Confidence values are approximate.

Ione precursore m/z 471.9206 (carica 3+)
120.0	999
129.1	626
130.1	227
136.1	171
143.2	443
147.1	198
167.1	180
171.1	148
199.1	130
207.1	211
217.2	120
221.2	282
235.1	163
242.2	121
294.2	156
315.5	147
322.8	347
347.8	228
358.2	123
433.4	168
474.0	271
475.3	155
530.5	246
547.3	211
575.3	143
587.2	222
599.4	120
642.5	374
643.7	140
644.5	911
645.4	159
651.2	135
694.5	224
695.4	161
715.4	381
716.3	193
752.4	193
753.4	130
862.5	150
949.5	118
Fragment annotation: 120.0 = F immonium, 129.1 = y1-18, 147.1 = y1, 242.2 = b2, 294.2 = y2, 474.0 = y9^2, 530.5 = y10^2, 587.2 = y11^2, 644.5 = b5-18, 645.4 = b5-18 isotope, 651.2 = y12^2, 752.4 = y8
What it could be:
1. IQILH(cam)GGAESGFK: 0.65
Precursor neutral mass: 1412.740 Da

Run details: Derived from Exaiptasia diaphana. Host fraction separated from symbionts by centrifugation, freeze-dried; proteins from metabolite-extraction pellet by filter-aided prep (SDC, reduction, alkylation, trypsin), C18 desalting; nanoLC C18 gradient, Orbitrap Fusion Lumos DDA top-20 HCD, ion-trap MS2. Recorded for this sample: material: host tissue fraction (symbionts removed). Proteins were subjected to digestion with trypsin. How were the spectra acquired? On Orbitrap Fusion Lumos, using HCD. Low-resolution MS/MS; allow 0.5 m/z on fragment masses.